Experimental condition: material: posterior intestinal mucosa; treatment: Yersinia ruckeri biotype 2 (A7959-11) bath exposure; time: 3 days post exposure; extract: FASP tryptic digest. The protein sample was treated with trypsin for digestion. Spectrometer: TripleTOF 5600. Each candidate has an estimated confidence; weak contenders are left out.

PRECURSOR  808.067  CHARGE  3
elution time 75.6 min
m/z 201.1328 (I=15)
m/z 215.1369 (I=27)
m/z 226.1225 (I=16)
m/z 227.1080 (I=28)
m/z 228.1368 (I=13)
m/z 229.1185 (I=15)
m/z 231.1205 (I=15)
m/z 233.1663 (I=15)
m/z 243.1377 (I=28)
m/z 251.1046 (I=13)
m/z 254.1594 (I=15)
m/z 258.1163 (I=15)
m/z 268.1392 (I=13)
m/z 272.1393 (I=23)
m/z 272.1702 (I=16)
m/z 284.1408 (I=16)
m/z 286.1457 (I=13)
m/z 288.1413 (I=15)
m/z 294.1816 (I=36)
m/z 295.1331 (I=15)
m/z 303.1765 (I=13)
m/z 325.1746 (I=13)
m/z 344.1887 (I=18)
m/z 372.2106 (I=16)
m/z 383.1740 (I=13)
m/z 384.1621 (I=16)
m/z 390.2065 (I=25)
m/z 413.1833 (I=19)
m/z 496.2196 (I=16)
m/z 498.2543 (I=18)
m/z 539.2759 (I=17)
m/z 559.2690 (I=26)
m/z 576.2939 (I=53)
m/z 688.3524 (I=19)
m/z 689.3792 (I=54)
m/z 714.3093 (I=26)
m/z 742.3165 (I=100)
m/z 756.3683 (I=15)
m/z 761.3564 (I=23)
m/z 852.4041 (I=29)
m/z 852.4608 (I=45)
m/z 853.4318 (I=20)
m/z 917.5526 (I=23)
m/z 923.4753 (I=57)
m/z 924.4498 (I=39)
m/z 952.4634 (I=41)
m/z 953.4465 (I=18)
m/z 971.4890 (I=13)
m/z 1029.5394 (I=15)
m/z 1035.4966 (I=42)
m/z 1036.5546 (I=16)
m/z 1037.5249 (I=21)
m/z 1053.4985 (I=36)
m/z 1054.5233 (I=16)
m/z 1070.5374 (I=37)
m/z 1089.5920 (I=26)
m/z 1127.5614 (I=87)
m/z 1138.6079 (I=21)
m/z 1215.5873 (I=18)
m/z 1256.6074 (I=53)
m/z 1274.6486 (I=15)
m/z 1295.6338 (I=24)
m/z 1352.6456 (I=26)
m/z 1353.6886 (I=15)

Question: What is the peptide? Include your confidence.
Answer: DRYSGYPLTIEGFAYLWSGAR
Conf.: very strong

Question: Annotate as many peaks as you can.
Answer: 303.1765 (y3 +GAR), 390.2065 (y4 +S), 576.2939 (y5 +W), 689.3792 (y6 +L), 923.4753 (y8 +AY), 1070.5374 (y9 +F), 1127.5614 (y10 +G), 1256.6074 (y11 +E), 272.1393 (b2 +DR), 742.3165 (b6), 952.4634 (b8 +PL), 1053.4985 (b9 +T), 1295.6338 (b11 +IE), 1352.6456 (b12 +G), 286.1457 (y3-NH3), 559.2690 (y5-NH3), 1035.4966 (b9-H2O), 251.1046 (YS internal)